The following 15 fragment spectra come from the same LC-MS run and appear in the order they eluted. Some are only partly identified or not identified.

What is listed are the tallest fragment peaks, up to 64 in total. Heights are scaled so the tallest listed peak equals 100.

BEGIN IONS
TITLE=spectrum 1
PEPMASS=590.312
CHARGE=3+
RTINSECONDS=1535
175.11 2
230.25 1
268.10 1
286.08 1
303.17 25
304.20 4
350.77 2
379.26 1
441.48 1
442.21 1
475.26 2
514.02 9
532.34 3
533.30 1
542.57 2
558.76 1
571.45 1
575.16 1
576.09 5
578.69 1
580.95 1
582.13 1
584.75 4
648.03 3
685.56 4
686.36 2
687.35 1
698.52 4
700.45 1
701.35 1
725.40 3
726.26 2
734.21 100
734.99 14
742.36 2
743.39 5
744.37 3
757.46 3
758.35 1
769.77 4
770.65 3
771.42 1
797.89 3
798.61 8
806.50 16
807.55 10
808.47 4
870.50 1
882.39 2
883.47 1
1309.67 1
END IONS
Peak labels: 734.21: b14++, 303.17: y3, 514.02: b9++, 743.39: y8, 769.77: b15++, 698.52: y15++, 757.46: b7, 797.89: b16++, 532.34: b4, 542.57: b10++, 533.30: b4 13C, 870.50: b8, 758.35: b7 13C
Interpretation: [+229.1629]-GSTGPAGIRGPNGDAGR
Match probability: 99%
Alternative assignments: none in contention
Elemental formula: C69[13C]4H122N25[15N]O25
Calculated mass: 1767.9179 Da
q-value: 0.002
Measured neutral mass: 1767.914 Da

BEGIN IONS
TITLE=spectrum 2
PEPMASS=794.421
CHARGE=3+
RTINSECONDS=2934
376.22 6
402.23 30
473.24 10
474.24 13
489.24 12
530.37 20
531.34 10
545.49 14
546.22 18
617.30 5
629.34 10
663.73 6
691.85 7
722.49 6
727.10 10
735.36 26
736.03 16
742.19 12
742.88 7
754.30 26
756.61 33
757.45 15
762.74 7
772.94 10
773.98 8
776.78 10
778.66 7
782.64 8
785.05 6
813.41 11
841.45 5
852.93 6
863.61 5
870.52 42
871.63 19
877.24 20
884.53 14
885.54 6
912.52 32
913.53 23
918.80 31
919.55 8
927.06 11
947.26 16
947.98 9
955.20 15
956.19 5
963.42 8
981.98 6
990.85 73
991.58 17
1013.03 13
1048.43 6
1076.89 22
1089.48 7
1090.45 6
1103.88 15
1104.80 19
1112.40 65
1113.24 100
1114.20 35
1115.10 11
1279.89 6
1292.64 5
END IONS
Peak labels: 990.85: y19++, 870.52: y7, 756.61: b14++, 912.52: b8, 918.80: y17++, 402.23: b2, 735.36: y13++, 913.53: b8 13C, 877.24: b17++, 530.37: y3, 871.63: y7 13C, 546.22: b4, 947.26: y18++, 757.45: y6, 955.20: b19++, 489.24: b3, 813.41: b7 or y15++, 473.24: y2, 629.34: y4, 691.85: b13++, 376.22: y1, 785.05: y14++, 841.45: b16++
Interpretation: [+229.1629]-GDSGPP[+15.9949]GVP[+15.9949]GSRGEP[+15.9949]GAVGPK[+229.1629]
Match probability: 70%
Alternative assignments: anything else - 30%
Measured neutral mass: 2380.241 Da

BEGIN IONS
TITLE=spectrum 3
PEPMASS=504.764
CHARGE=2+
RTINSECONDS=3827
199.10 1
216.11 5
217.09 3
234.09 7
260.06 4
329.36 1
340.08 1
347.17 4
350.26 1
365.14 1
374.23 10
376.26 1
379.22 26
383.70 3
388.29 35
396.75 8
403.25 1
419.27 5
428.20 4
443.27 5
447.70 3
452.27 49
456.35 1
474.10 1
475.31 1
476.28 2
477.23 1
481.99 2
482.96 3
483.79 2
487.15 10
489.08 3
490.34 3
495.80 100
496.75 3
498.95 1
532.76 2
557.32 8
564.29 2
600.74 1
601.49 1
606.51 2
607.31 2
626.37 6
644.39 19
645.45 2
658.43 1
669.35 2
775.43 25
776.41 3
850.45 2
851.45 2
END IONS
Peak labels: 495.80: precursor-H2O++, 452.27: y4, 775.43: b5, 644.39: b4, 557.32: b3, 234.09: y2, 626.37: b4-H2O, 216.11: y2-H2O, 428.20: b2, 347.17: y3-H2O, 776.41: b5 13C, 564.29: y5-NH3, 645.45: b4 13C
Interpretation: [+229.1629]-VVESMQS
Match probability: 95%
Alternative assignments: none in contention
Elemental formula: C39[13C]4H74N9[15N]O15S
Calculated mass: 1007.5160 Da
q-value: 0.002
Measured neutral mass: 1007.513 Da

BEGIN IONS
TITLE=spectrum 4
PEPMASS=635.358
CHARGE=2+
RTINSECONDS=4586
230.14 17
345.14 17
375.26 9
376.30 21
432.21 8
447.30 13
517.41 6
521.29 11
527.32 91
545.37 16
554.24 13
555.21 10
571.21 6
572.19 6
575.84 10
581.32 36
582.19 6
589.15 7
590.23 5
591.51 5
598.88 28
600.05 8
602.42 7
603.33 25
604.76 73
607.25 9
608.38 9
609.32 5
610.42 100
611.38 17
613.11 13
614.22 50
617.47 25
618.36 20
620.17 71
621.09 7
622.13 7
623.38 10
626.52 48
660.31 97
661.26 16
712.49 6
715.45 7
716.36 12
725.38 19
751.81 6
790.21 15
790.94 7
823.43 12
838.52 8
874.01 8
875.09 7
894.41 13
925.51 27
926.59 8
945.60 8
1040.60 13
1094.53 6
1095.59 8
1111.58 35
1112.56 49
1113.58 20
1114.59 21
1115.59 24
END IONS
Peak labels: 610.42: y3, 660.31: b4, 527.32: b3-H2O, 626.52: precursor-H2O++, 925.51: y6, 376.30: y1, 725.38: y4, 345.14: b1, 611.38: y3 13C, 545.37: b3, 661.26: b4 13C, 447.30: y2, 894.41: b6, 823.43: b5, 432.21: b2, 838.52: y5, 926.59: y6 13C, 517.41: a3
Interpretation: [+229.1629]-N[+0.9840]SLDYAK[+229.1629]
Match probability: 99%
Alternative assignments: none in contention
Elemental formula: C51[13C]8H94N10[15N]2O18
Calculated mass: 1268.7018 Da
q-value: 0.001
Measured neutral mass: 1268.701 Da

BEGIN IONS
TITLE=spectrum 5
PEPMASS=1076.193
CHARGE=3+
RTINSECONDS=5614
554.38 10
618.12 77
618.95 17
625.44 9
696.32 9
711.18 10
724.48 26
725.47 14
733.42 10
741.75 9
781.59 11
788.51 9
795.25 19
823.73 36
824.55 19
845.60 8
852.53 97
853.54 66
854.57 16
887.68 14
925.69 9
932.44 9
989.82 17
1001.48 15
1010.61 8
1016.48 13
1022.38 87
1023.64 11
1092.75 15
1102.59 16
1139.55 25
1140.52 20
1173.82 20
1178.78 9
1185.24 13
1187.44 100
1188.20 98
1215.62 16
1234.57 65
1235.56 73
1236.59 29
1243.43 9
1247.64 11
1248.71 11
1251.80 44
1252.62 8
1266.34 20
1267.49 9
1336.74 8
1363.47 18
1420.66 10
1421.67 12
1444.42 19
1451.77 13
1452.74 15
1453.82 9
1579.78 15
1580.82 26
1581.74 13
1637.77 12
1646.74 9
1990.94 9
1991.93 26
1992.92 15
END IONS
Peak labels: 852.53: b8, 1022.38: b10, 853.54: b8 13C, 1251.80: y27++, 724.48: b6, 1139.55: y12, 1140.52: y12 13C, 1579.78: b15, 725.47: b6 13C, 1185.24: b24-H2O++, 1451.77: b14, 1247.64: b12, 1248.71: b12 13C, 781.59: b7, 554.38: y6 or b4, 1990.94: b20, 625.44: b5
Interpretation: [+229.1629]-GPP[+15.9949]GAVGAP[+15.9949]GPQGFQGPAGEPGEP[+15.9949]GQTGPAGPR
Match probability: 30%
Alternative assignments: [+229.1629]-GPP[+15.9949]GAVGAP[+15.9949]GPQGFQGPAGEP[+15.9949]GEPGQTGPAGPR - 5%; anything else - 65%
Measured neutral mass: 3225.557 Da

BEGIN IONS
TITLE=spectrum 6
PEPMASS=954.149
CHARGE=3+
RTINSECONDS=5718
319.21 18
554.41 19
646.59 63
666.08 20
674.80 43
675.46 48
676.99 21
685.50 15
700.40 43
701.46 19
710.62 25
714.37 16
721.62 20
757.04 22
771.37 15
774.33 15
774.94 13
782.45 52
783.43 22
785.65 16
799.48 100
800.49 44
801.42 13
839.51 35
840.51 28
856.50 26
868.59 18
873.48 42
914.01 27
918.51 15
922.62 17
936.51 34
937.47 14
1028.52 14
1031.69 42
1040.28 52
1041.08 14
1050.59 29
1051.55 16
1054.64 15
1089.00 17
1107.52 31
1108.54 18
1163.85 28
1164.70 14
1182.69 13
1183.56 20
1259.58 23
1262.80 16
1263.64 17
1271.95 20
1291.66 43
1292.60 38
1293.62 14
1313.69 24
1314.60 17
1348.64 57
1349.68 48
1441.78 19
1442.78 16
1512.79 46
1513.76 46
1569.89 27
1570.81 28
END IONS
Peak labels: 799.48: b6, 646.59: y14++, 1348.64: y15, 782.45: y8, 1040.28: b22++, 1349.68: y15 13C, 1512.79: b15, 1513.76: b15 13C, 800.49: b6 13C, 1291.66: y14, 674.80: y15++, 700.40: b5, 1031.69: y24++, 1292.60: y14 13C, 839.51: y9, 936.51: y10-NH3, 1107.52: y12, 1050.59: y11, 1570.81: b16 13C, 1569.89: b16, 856.50: b7, 710.62: y16++, 1313.69: b12, 783.43: y8 13C, 757.04: b15++, 1271.95: b27++, 666.08: y15-H2O++, 554.41: y12++ or y6-H2O, 701.46: b5 13C, 1441.78: b14, 868.59: b18-H2O++, 1108.54: y12 13C, 319.21: y3, 1314.60: b12 13C, 1089.00: b23++, 1051.55: y11 13C, 1442.78: b14 13C, 1262.80: b27-H2O++, 785.65: b16++, 685.50: y7, 774.33: y18++, 937.47: y10-NH3 13C
Interpretation: [+229.1629]-GENGIVGP[+15.9949]TGSVGAAGPSGPNGPP[+15.9949]GPVGSR
Match probability: 30%
Alternative assignments: anything else - 70%
Measured neutral mass: 2859.425 Da

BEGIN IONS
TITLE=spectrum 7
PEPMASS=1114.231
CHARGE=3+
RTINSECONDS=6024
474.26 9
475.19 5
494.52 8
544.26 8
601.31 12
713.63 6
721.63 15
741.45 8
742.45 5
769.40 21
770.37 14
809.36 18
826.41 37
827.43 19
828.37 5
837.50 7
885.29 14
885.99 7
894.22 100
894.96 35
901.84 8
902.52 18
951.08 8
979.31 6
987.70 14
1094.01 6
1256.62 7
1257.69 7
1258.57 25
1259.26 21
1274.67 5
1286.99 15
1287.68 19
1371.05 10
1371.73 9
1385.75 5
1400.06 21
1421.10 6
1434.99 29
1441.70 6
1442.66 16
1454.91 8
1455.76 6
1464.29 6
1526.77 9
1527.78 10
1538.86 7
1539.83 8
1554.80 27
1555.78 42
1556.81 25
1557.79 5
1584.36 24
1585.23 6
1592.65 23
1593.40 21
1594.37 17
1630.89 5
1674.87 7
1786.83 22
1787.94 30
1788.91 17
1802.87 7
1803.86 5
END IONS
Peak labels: 894.22: y16++, 826.41: b7, 1554.80: b14, 1258.57: y23++, 1786.83: y16, 769.40: b6, 827.43: b7 13C, 809.36: b7-NH3 or y14++, 902.52: b17-H2O++, 1286.99: y24++, 721.63: b13++, 987.70: y7, 770.37: b6 13C, 601.31: b4, 1371.05: y26++, 1527.78: y29++, 1526.77: a14, 474.26: y4, 741.45: a6, 544.26: b3, 494.52: y7++, 1257.69: y10-NH3, 1256.62: b11, 837.50: y15++, 1441.70: b13, 979.31: y18++, 1274.67: y10
Interpretation: [+229.1629]-GEQGPAGP[+15.9949]P[+15.9949]GFQGLP[+15.9949]GPSGTTGEVGK[+229.1629]P[+15.9949]GER
Match probability: 35%
Alternative assignments: anything else - 65%
Measured neutral mass: 3339.671 Da

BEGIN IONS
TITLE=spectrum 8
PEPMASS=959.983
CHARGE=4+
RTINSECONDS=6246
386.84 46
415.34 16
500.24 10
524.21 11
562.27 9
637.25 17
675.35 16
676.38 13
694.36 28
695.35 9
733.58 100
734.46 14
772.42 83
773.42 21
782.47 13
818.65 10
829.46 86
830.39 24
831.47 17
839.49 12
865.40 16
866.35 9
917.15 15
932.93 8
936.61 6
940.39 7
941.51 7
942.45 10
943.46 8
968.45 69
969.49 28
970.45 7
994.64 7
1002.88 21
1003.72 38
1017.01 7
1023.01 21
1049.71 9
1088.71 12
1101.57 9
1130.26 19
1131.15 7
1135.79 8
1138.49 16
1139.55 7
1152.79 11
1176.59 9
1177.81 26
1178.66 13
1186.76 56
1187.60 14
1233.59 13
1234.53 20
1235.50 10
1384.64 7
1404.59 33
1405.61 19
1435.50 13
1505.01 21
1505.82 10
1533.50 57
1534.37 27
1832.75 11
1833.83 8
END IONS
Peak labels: 733.58: y13++, 829.46: y6, 772.42: y5, 968.45: b8, 1533.50: b31++, 1186.76: b23++, 386.84: y5++, 969.49: b8 13C, 1177.81: b23-H2O++, 830.39: y6 13C, 773.42: y5 13C, 1505.01: b30++, 1002.88: y19++, 1130.26: b22++, 637.25: b5-NH3, 415.34: y6++, 1138.49: b10, 675.35: y4, 1435.50: y28++, 782.47: b6, 1088.71: y21++, 839.49: b7, 1832.75: b17, 1152.79: y22++, 942.45: y7, 500.24: b3, 818.65: y15++, 1101.57: b21++, 562.27: y3, 943.46: y7 13C, 1833.83: b17 13C, 1384.64: b27++, 1139.55: b10 13C, 940.39: a8
Interpretation: [+229.1629]-GNVGPQGEP[+15.9949]GPP[+15.9949]GQQGNP[+15.9949]GAQGLP[+15.9949]GPQGAIGPP[+15.9949]GEK[+229.1629]
Match probability: 35%
Alternative assignments: anything else - 65%
Measured neutral mass: 3835.903 Da

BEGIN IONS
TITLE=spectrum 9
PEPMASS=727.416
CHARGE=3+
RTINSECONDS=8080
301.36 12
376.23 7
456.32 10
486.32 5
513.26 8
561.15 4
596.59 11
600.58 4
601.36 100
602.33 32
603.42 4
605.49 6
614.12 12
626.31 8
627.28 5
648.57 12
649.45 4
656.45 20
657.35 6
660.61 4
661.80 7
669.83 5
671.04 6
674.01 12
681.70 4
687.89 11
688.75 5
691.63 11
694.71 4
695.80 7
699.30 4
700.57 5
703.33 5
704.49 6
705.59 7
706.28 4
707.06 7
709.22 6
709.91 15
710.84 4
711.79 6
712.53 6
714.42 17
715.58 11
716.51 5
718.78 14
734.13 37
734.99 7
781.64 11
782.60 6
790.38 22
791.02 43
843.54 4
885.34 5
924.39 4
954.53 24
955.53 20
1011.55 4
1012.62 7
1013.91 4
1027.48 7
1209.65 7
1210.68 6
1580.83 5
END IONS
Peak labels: 601.36: y3, 734.13: b12++, 602.33: y3 13C, 954.53: b7, 790.38: b13++, 656.45: b4, 714.42: y4, 301.36: y3++, 614.12: y9++, 781.64: b13-H2O++, 596.59: b10-H2O++, 456.32: b2, 376.23: y1, 1209.65: b10, 661.80: y10-H2O++, 671.04: y10++, 657.35: b4 13C, 1210.68: b10 13C, 843.54: y5
Interpretation: [+229.1629]-LLP[+15.9949]SPSNPSAQELPQK[+229.1629]
Match probability: 65%
Alternative assignments: [+229.1629]-LLPSP[+15.9949]SNPSAQELPQK[+229.1629] - 5%; anything else - 30%
Measured neutral mass: 2179.226 Da

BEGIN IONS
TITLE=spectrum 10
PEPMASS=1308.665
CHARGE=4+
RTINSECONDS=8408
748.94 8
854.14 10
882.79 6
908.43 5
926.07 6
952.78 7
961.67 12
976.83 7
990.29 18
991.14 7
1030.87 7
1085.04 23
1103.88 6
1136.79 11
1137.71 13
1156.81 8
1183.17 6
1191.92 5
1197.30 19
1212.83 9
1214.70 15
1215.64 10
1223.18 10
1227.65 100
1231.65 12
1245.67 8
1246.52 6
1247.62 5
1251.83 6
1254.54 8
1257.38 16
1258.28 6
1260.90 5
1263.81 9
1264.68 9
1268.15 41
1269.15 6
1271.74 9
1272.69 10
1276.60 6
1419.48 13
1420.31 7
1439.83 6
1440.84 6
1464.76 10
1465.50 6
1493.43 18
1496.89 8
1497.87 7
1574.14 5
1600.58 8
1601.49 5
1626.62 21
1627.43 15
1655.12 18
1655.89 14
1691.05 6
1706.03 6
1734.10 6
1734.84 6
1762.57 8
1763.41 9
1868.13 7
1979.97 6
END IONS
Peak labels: 1626.62: y27++, 1137.71: y18++, 1231.65: b28+++, 961.67: y6-H2O, 1272.69: b7, 1263.81: b29+++, 1271.74: y8, 1254.54: y8-NH3 or b7-H2O, 1691.05: y28++
Interpretation: K[+229.1629]LK[+229.1629]PESMYETWEDDLDGIHIVAFAEEADPDGYEFLETLK[+229.1629]
Match probability: 30%
Alternative assignments: anything else - 70%
Measured neutral mass: 5230.631 Da

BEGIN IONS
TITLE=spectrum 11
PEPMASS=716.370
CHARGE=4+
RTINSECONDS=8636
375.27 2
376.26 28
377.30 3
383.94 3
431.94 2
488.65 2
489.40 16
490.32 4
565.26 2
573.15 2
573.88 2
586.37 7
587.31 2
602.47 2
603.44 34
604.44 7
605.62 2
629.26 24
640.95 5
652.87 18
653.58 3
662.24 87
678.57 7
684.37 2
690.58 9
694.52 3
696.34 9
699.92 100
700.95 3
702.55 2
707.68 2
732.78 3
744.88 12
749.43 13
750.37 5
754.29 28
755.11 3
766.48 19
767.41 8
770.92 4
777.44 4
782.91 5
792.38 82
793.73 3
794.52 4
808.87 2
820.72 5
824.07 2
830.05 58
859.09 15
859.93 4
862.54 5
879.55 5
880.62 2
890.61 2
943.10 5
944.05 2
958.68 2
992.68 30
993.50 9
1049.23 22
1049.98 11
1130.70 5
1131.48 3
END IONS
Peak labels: 699.92: b16+++, 662.24: b15+++, 792.38: b18+++, 830.05: b19+++, 603.44: y3, 992.68: b15++, 754.29: b17+++ or y11-H2O++, 376.26: y1, 629.26: b14+++, 1049.23: b16++, 766.48: y4, 489.40: y2, 859.09: b12++, 749.43: y4-NH3, 767.41: y4 13C, 586.37: y3-NH3, 604.44: y3 13C, 943.10: b14++, 1130.70: b17++, 862.54: y5-NH3, 879.55: y5, 794.52: b11++, 490.32: y2 13C, 377.30: y1 13C, 880.62: y5 13C
Interpretation: [+229.1629]-IEDM[+31.9898]AMM[+15.9949]THLHEPAVLYNLK[+229.1629]
Match probability: 45%
Alternative assignments: [+229.1629]-IEDM[+31.9898]AM[+15.9949]MTHLHEPAVLYNLK[+229.1629] - 30%; [+229.1629]-IEDMAM[+31.9898]M[+15.9949]THLHEPAVLYNLK[+229.1629] - 10%; anything else - 15%
Measured neutral mass: 2861.451 Da

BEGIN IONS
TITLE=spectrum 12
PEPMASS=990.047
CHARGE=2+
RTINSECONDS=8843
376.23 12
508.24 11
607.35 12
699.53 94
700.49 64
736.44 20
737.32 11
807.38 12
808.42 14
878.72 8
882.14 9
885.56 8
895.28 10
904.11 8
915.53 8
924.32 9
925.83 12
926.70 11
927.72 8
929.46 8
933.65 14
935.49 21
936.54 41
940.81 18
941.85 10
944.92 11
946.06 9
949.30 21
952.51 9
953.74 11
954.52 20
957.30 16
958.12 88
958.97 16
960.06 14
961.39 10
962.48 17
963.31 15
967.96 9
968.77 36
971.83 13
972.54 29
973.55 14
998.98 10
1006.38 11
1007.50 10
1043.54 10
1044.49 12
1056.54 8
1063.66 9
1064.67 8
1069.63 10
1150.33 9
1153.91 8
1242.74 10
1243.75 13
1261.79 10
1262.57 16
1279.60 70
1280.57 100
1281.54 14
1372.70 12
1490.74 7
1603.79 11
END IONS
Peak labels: 699.53: y4, 1279.60: b10, 972.54: y7, 935.49: b6, 736.44: b4, 1262.57: b10-NH3, 973.55: y7 13C, 607.35: b3, 376.23: y1, 807.38: b5, 1006.38: b7, 737.32: b4 13C, 508.24: b2, 1242.74: y10, 1043.54: y8, 1063.66: b8, 915.53: y6
Interpretation: [+229.1629]-DYVEAQAGTDPLLK[+229.1629] isolated at M+1
Match probability: 60%
Alternative assignments: [+229.1629]-DYVEAQ[+0.9840]AGTDPLLK[+229.1629] - 35%
Measured neutral mass: 1978.079 Da (M+1 peak)

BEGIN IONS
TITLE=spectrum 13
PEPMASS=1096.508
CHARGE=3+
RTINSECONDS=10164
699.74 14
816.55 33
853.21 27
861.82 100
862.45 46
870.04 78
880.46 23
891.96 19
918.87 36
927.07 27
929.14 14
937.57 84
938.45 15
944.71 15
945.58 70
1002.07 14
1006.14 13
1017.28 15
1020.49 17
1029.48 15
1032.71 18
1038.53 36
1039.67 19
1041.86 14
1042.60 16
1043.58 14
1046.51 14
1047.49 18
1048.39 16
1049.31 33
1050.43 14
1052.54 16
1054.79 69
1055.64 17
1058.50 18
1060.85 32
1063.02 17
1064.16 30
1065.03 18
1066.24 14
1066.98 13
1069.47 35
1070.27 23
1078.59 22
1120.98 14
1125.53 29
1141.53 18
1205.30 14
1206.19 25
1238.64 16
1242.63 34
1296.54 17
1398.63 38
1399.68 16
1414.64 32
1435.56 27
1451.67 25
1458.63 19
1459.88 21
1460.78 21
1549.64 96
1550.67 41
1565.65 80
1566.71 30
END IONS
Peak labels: 1549.64: b11, 870.04: y13++, 945.58: b14++, 1550.67: b11 13C, 1398.63: y10, 1038.53: y7, 1242.63: y19++, 1125.53: y8, 1435.56: b10, 927.07: y14++, 880.46: y5, 1039.67: y7 13C, 1047.49: b7, 1020.49: y7-H2O, 1399.68: y10 13C, 1238.64: y9, 1029.48: b7-H2O, 1120.98: y17++
Interpretation: [+229.1629]-TC[+57.0215]VDVNEC[+57.0215]DLNP[+15.9949]NIC[+57.0215]LSGTC[+57.0215]ENTK[+229.1629]
Match probability: 35%
Alternative assignments: anything else - 65%
Measured neutral mass: 3286.502 Da

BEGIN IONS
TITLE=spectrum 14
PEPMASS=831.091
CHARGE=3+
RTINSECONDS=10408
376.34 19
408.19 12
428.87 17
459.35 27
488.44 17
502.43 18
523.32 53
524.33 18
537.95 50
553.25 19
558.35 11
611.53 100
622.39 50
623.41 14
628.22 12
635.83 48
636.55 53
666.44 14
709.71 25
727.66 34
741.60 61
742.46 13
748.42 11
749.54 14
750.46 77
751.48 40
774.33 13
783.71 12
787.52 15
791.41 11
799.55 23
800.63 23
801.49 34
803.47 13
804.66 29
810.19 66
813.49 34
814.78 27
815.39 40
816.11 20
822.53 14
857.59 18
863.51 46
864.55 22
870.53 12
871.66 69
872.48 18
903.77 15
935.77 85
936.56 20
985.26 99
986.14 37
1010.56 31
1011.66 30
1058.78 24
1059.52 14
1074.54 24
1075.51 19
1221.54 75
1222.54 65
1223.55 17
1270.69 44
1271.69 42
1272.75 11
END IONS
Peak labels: 611.53: b8++, 985.26: b14++, 935.77: b13++, 750.46: y4, 1221.54: b8, 871.66: b12++, 810.19: y11++, 1222.54: b8 13C, 741.60: b10++, 523.32: y2, 622.39: y3, 635.83: y8++, 863.51: y5, 1270.69: y8, 1271.69: y8 13C, 751.48: y4 13C, 1010.56: y6, 814.78: b11++, 1058.78: b15++, 864.55: y5 13C, 376.34: y1, 524.33: y2 13C, 623.41: y3 13C
Interpretation: [+229.1629]-HNIM[+31.9898]DFAMPYFIQVM[+15.9949]K[+229.1629]
Match probability: 65%
Alternative assignments: [+229.1629]-HNIMDFAM[+31.9898]PYFIQVM[+15.9949]K[+229.1629] - 20%; anything else - 15%
Measured neutral mass: 2490.251 Da

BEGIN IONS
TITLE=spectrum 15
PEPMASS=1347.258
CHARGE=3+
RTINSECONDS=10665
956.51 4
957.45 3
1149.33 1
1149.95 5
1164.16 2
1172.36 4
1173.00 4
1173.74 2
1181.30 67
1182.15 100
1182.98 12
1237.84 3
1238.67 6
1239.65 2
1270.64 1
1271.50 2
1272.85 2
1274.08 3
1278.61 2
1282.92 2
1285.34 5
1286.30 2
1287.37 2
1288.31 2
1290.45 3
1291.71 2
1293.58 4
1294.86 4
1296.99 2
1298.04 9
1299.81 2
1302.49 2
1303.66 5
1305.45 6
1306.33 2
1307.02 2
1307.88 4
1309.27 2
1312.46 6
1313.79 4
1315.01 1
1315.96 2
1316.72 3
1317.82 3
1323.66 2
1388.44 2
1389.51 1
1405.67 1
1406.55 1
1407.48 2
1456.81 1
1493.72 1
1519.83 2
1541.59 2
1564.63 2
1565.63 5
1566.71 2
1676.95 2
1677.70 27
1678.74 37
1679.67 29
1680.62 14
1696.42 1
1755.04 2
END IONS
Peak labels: 1182.15: b20-H2O++, 1181.30: y19++, 1677.70: b13, 956.51: y6, 1237.84: y20++, 957.45: y6 13C
Interpretation: [+229.1629]-TGAC[+57.0215]QDVDEC[+57.0215]QAIP[+15.9949]GMC[+57.0215]QGGNC[+57.0215]INTVGSFEC[+57.0215]K[+229.1629] isolated at M+2
Match probability: 50%
Alternative assignments: [+229.1629]-TGAC[+57.0215]QDVDEC[+57.0215]QAIPGM[+15.9949]C[+57.0215]QGGNC[+57.0215]INTVGSFEC[+57.0215]K[+229.1629] isolated at M+2 - 5%; anything else - 45%
Measured neutral mass: 4038.752 Da (M+2 peak)

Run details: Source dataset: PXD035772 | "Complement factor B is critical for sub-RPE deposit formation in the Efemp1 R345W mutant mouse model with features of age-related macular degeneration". Taxon: Mus musculus. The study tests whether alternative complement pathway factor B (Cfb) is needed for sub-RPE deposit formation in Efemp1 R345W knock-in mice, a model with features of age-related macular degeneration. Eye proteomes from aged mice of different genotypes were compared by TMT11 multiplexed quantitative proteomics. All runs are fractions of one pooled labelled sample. Peptides were generated by digestion with trypsin. Fragmentation was carried out by CID, with Orbitrap Fusion Lumos as the instrument. MS2 resolution: low (0.5 m/z tolerance).